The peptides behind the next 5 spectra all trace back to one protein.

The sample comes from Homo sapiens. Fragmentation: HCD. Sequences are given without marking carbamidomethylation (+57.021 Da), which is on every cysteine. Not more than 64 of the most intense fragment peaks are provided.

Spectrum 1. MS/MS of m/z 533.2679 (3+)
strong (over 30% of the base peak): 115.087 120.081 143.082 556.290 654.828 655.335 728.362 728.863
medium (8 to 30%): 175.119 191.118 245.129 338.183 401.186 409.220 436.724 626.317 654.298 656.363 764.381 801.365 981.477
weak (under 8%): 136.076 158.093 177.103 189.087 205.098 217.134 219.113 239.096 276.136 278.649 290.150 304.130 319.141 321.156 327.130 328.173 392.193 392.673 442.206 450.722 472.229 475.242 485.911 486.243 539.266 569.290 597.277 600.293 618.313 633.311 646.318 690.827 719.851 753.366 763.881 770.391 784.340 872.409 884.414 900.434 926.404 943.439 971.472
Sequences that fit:
* AAFGNRPNDVFAYR | confident
Explained peaks:
- y12++ iso1, 728.863
- y12++, 728.362
- y4, 556.290
- immonium F, 120.081
- y11++ iso1, 655.335
- y11++, 654.828
- a2, 115.087
- b2, 143.082
- y3, 409.220
- y1, 175.119
- y10++, 626.317
- AF-CO internal, 191.118
- y2, 338.183
- y8, 981.477
- FGNR internal, 475.242
- y12-NH3++, 719.851
- y13++, 763.881
- FG internal, 205.098
- y12+++ iso1, 486.243
- AF internal, 219.113
- b9, 943.439
- y2-NH3, 321.156
- b3, 290.150
- GNR internal, 328.173
- PND internal, 327.130
- y9++, 569.290
- y12+++, 485.911
- y4-NH3, 539.266
- immonium Y, 136.076
- y6, 770.391
- y4++, 278.649
- y6-NH3, 753.366
- FG-CO internal, 177.103
- b6-NH3, 600.293
- y3-NH3, 392.193
- y11-NH3++, 646.318
- y1-NH3, 158.093
- AFG internal, 276.136
- FGN internal, 319.141

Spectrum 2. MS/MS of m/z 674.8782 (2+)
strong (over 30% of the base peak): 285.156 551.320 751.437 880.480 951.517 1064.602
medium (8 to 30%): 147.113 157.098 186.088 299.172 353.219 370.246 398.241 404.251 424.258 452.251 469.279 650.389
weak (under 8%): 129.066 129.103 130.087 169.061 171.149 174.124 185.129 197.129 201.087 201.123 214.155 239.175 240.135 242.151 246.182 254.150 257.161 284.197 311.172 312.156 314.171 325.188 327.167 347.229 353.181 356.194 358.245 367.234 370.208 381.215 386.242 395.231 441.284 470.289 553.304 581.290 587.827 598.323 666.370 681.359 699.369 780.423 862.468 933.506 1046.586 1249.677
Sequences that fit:
* VGQLAETVFGTVK | confident
Explained peaks:
- y9, 951.517
- b3, 285.156
- y8, 880.480
- y7, 751.437
- y10, 1064.602
- y5, 551.320
- y4, 404.251
- b4, 398.241
- y6, 650.389
- b5, 469.279
- a4, 370.246
- GQ internal, 186.088
- GQL internal, 299.172
- b2, 157.098
- b5-NH3, 452.251
- y1, 147.113
- y8-H2O, 862.468
- y9-H2O, 933.506
- GQLA internal, 370.208
- y4-H2O, 386.242
- a3, 257.161
- y3, 347.229
- y11-H2O++, 587.827
- a2, 129.103
- a5, 441.284
- b6, 598.323
- QL internal, 242.151
- LAE internal, 314.171
- y1-NH3, 130.087
- y2, 246.182
- QL-CO internal, 214.155
- LA internal, 185.129
- b8-H2O, 780.423
- b6-NH3, 581.290
- y12, 1249.677
- TV internal, 201.123
- b7-H2O, 681.359
- b4-NH3, 381.215
- b7, 699.369
- y10-H2O, 1046.586
- precursor-NH3++, 666.370
- AE internal, 201.087

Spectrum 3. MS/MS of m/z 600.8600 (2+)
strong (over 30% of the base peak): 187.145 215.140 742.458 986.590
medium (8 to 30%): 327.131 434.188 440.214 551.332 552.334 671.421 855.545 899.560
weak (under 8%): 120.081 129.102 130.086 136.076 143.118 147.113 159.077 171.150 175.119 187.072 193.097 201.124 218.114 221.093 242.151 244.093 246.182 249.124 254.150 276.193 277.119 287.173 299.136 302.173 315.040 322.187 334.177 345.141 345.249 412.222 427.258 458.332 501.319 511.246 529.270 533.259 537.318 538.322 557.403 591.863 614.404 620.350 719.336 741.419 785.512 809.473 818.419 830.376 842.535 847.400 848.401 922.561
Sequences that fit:
* TLSGGIDVLVVK | probable
Explained peaks:
- a2, 187.145
- y10, 986.590
- b2, 215.140
- y9, 899.560
- y2, 246.182
- y1, 147.113
- y5, 557.403
- y8, 842.535
- LS internal, 201.124
- y4, 458.332
- b3, 302.173
- y3, 345.249
- precursor-H2O++, 591.863
- y7, 785.512
- y1-H2O, 129.102
- y1-NH3, 130.086
- DVLV internal, 427.258

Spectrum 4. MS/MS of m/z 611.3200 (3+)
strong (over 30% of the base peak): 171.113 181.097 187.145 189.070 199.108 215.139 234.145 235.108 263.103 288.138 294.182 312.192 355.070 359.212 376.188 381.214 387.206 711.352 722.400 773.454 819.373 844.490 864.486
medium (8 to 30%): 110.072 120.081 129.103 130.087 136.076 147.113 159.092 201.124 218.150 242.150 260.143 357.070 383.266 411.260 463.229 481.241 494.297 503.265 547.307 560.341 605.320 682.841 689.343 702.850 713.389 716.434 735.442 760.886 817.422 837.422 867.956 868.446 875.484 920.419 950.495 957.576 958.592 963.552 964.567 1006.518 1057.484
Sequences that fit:
* PTLVGPPLHTPETEESK | confident
Explained peaks:
- y5-H2O++, 288.138
- b2, 199.108
- y7, 819.373
- y2, 234.145
- b3-H2O, 294.182
- b3, 312.192
- y13++, 711.352
- a2, 171.113
- b2-H2O, 181.097
- y1-H2O, 129.103
- y1, 147.113
- a4, 383.266
- y12++, 682.841
- y14++, 760.886
- y15++, 817.422
- b4, 411.260
- y8, 920.419
- immonium H, 110.072
- y16++, 867.956
- y1-NH3, 130.087
- y9, 1057.484
- precursor-H2O+++, 605.320

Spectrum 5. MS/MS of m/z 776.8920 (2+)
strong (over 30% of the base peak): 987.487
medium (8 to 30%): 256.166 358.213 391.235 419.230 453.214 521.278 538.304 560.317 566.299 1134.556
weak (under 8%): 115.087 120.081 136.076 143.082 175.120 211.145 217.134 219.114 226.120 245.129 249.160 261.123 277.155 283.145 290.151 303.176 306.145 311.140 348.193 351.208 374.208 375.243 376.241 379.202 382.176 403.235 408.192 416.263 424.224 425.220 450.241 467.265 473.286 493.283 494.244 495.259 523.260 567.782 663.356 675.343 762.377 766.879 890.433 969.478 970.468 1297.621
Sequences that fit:
* AALYFPQSDSGLGAR | confident
Explained peaks:
- y10, 987.487
- b3, 256.166
- y11, 1134.556
- a5, 538.304
- b4, 419.230
- b5, 566.299
- LYFP internal, 521.278
- a4, 391.235
- y6, 560.317
- immonium Y, 136.076
- y8, 762.377
- y10++, 494.244
- LY internal, 277.155
- y3, 303.176
- YF-CO internal, 283.145
- ALYF internal, 495.259
- LY-CO internal, 249.160
- FP internal, 245.129
- y11++, 567.782
- y12, 1297.621
- YFP internal, 408.192
- YF internal, 311.140
- y7, 675.343
- y9, 890.433
- ALY internal, 348.193
- y5, 473.286
- LYF internal, 424.224
- PQ internal, 226.120
- b2, 143.082
- y1, 175.120
- y10-NH3, 970.468
- immonium F, 120.081
- b6, 663.356
- a2, 115.087
- y10-H2O, 969.478
- y4, 416.263
- FP-CO internal, 217.134

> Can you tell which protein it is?
Phosphatidate phosphatase LPIN3 (LPIN3, Q9BQK8).

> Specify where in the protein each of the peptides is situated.
VGQLAETVFGTVK (4-16), TLSGGIDVLVVK (26-37), PTLVGPPLHTPETEESK (314-330), AALYFPQSDSGLGAR (394-408), AAFGNRPNDVFAYR (762-775).

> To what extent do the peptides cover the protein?
71/851 residues (8%).